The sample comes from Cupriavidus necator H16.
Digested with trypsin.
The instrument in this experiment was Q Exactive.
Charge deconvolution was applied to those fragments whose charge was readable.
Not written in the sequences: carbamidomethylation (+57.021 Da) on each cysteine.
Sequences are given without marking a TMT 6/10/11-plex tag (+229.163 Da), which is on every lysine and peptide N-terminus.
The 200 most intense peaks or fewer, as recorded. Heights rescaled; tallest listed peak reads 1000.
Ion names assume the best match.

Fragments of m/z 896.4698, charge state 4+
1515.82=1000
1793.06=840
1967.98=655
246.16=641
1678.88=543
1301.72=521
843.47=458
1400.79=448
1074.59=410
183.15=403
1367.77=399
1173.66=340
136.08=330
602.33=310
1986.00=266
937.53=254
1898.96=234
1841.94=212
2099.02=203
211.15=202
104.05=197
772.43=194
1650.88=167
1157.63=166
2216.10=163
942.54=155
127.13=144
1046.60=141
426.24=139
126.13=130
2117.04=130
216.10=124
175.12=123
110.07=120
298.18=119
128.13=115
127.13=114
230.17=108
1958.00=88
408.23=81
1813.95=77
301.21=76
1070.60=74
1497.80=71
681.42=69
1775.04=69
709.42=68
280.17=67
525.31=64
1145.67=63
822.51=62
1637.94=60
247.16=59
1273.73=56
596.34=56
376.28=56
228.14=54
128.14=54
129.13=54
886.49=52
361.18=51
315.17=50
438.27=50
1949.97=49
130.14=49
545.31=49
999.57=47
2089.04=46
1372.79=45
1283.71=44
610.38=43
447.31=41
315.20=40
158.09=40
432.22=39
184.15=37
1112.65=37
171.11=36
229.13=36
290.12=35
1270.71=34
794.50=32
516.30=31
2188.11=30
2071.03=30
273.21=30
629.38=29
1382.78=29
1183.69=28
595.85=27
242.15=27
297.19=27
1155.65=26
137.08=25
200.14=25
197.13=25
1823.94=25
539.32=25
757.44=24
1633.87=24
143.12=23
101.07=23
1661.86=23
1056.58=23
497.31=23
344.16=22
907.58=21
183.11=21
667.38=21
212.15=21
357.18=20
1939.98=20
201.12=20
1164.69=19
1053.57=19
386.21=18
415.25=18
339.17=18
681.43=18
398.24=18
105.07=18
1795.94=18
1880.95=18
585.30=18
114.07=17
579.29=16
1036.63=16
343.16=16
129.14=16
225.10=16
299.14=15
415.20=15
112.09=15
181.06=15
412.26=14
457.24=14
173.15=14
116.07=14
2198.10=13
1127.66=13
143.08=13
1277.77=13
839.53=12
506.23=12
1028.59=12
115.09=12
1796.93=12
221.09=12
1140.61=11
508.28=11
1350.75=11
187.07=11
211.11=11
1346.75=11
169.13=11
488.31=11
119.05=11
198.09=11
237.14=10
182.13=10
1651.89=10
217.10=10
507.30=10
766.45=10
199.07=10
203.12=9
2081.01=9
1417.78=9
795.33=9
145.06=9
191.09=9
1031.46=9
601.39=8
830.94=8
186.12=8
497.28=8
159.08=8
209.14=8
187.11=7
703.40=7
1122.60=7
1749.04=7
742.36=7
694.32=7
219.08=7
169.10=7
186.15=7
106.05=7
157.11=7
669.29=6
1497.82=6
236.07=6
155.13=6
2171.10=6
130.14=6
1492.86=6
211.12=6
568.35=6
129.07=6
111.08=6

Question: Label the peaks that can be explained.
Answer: 175.12 [y1 +R]; 246.16 [y2 +A]; 361.18 [y3 +D]; 432.22 [y4 +A]; 545.31 [y5 +L]; 602.33 [y6 +G]; 772.43 [y8 +AV]; 843.47 [y9 +A]; 942.54 [y10 +V]; 1070.60 [y11 +Q]; 1157.63 [y12 +S]; 1270.71 [y13 +I]; 1367.77 [y14 +P]; 301.21 [b1 +A]; 438.27 [b2 +H]; 539.32 [b3 +T]; 596.34 [b4 +G]; 709.42 [b5 +L]; 822.51 [b6 +L]; 937.53 [b7 +D]; 1074.59 [b8 +H]; 1173.66 [b9 +V]; 1301.72 [b10 +Q]; 1400.79 [b11 +V]; 1515.82 [b12 +D]; 1678.88 [b13 +Y]; 1841.94 [b14 +Y]; 1898.96 [b15 +G]; 1986.00 [b16 +S]; 2117.04 [b17 +M]; 2216.10 [b18 +V]; 157.11 [y1-H2O]; 158.09 [y1-NH3]; 229.13 [y2-NH3]; 344.16 [y3-NH3]; 415.20 [y4-NH3]; 585.30 [y6-NH3]; 1053.57 [y11-NH3]; 1140.61 [y12-NH3]; 1350.75 [y14-NH3]; 1056.58 [b8-H2O]; 1155.65 [b9-H2O]; 1283.71 [b10-H2O]; 1382.78 [b11-H2O]; 1497.80 [b12-H2O]; 1661.86 [b13-NH3]; 830.94 [b13-H2O 2+]; 1823.94 [b14-H2O]; 1880.95 [b15-H2O]; 1967.98 [b16-H2O]; 2099.02 [b17-H2O]; 2198.10 [b18-H2O]; 273.21 [a1]; 681.43 [a5]; 1046.60 [a8]; 1145.67 [a9]; 1273.73 [a10]; 1372.79 [a11]; 1650.88 [a13]; 1813.95 [a14]; 1958.00 [a16]; 2089.04 [a17]; 2188.11 [a18]; 115.09 [internal AA-CO]; 143.08 [internal AA]; 143.12 [internal GL-CO]; 145.06 [internal GS]; 159.08 [internal TG]; 169.13 [internal VP-CO]; 171.11 [internal GL]; 183.11 [internal IS-H2O]; 183.15 [internal PI-CO]; 187.07 [internal AD]; 191.09 [internal SM-CO]; 197.13 [internal VP]; 198.09 [internal SQ-H2O]; 200.14 [internal VQ-CO]; 201.12 [internal IS]; 209.14 [internal HV-CO]; 211.15 [internal PI]; 216.10 [internal SQ]; 219.08 [internal SM]; 221.09 [internal YG]; 228.14 [internal VQ]; 237.14 [internal HV]; 242.15 [internal VAA]; 280.17 [internal PIS-H2O]; 298.18 [internal PIS]; 315.17 [internal SQV]; 343.16 [internal QVD]; 357.18 [internal GLAD]; 386.21 [internal SQVA]; 426.24 [internal PISQ]; 506.23 [internal QVDY]; 525.31 [internal PISQV]; 101.07 [imm(Q)]; 104.05 [imm(M)]; 110.07 [imm(H)]; 112.09 [imm(R-NH3)]; 136.08 [imm(Y)]; 230.17 [intact tag]; 126.13 [tag reporter]; 127.13 [tag reporter]; 127.13 [tag reporter]; 128.13 [tag reporter]; 128.14 [tag reporter]; 129.13 [tag reporter]; 129.14 [tag reporter]; 130.14 [tag reporter]; 130.14 [tag reporter]; 111.08 [imm(H) M+1]; 137.08 [imm(Y) M+1]; 184.15 [internal PI-CO M+1]; 212.15 [internal PI M+1]; 217.10 [internal SQ M+1]; 247.16 [y2 M+1]; 1651.89 [a13 M+1]

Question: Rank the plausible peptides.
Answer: AHTGLLDHVQVDYYGSMVPISQVAAVGLADAR (confidence 0.99)